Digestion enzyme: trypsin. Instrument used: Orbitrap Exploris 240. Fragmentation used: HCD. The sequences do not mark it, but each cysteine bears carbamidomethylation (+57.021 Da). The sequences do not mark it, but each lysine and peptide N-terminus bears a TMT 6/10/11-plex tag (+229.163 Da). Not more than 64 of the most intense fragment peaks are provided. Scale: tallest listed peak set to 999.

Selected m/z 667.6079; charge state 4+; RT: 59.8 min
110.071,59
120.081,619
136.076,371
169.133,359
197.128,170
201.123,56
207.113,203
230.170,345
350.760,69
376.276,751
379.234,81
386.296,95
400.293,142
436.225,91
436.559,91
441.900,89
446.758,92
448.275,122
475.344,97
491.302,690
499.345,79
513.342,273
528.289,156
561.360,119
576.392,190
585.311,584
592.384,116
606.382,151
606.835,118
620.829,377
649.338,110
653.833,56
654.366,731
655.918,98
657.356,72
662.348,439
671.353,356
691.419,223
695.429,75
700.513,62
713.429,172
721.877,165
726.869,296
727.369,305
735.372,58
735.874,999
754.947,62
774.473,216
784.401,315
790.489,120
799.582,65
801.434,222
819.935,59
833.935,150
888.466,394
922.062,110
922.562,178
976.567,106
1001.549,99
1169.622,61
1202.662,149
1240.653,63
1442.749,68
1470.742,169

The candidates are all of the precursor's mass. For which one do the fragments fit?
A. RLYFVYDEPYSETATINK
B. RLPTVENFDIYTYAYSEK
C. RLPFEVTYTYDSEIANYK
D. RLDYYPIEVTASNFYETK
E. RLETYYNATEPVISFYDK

E: RLETYYNATEPVISFYDK.

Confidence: very strong
Interpreted peaks: 735.87 (b10^2), 376.28 (y1), 654.37 (y3), 491.30 (y2), 120.08 (imm. F), 585.31 (b7^2), 662.35 (b9-H2O^2), 888.47 (y5), 620.83 (b8^2), 136.08 (imm. Y), 169.13 (int. PV-CO), 671.35 (b9^2), 230.17 (cleaved tag), 784.40 (b11^2), 727.37 (b10-H2O^2 isotope), 726.87 (b10-H2O^2), 801.43 (y4), 197.13 (int. PV), 1470.74 (b10), 528.29 (b6^2), 833.94 (b12^2), 1001.55 (y6), 446.76 (b5^2), 436.23 (y5-NH3^2), 1442.75 (a10), 1240.65 (b8), 1169.62 (b7), 201.12 (int. IS)
Apparently also in the isolation window: LKVPEWVDTVK, 3+, precursor 667.75. Ions: 475.34 (y2), 576.39 (y3), 691.42 (y4), 700.51 (b2), 790.49 (y5), 799.58 (b3), 976.57 (y6), 1202.66 (y8)